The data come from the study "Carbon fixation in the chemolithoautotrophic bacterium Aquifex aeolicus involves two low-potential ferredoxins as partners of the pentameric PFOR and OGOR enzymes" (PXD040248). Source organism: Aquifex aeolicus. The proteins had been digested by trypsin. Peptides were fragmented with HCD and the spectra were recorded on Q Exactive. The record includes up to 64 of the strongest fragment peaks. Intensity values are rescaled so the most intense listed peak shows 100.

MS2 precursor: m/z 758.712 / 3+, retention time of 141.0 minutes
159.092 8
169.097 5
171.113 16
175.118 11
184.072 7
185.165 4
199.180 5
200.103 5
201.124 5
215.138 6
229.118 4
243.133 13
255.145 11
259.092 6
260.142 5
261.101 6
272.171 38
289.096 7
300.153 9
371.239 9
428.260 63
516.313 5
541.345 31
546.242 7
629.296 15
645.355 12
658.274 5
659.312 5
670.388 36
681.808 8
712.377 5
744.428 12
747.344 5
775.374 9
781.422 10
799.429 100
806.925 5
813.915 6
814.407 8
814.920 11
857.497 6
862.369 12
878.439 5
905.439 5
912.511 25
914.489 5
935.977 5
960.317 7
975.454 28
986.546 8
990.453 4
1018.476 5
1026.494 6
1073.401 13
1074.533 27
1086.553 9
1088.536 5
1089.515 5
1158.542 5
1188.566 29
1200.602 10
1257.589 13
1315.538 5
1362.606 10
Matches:
- VAEFYHDLVNC(+71.04)IEELGVPR - fairly confident, 90%
Molecular formula: C102H156N26O31S
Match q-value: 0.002
Protein's organism: Aquifex aeolicus
Observed mass: 2273.114 Da
Order not fixed by the main ion series: V1-A2, F4-H6
Peak assignments: 175.12 -> y1 | 272.17 -> y2 | 371.24 -> y3 | 428.26 -> y4 | 541.35 -> y5 | 670.39 -> y6 | 799.43 -> y7 | 912.51 -> y8 | 1086.55 -> y9 | 1200.60 -> y10 | 171.11 -> b2 | 300.15 -> b3 | 747.34 -> b6 | 862.37 -> b7 | 975.45 -> b8 | 1188.57 -> b10 | 1362.61 -> b11 | 681.81 -> b11++ | 255.15 -> y2-NH3 | 781.42 -> y7-H2O | 201.12 -> int DL-CO | 215.14 -> int IE-CO | 229.12 -> int DL | 243.13 -> int IE | 259.09 -> int EE | 261.10 -> int NC(+71.04)-CO | 289.10 -> int NC(+71.04)